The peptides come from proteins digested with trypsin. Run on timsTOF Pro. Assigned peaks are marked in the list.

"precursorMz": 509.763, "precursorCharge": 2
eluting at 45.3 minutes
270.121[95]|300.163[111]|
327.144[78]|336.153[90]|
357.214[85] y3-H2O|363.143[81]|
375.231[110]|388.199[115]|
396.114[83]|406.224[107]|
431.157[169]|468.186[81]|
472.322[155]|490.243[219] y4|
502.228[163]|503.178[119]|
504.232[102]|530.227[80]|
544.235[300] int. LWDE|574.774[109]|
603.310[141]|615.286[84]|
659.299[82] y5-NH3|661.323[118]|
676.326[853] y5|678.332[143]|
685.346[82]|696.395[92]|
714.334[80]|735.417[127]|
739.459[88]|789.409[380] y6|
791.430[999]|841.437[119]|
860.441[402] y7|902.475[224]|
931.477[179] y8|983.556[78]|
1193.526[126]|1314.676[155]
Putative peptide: SAALWDEVK 0.99
Chemical formula: C46H71N11O15; Calculated mass: 1017.5131 Da; Share of listed intensity explained: 36%; Bonds covered: 5 of 8; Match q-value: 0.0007; Neutral mass: 1017.511 Da; Stretches of unproven order: D6-K9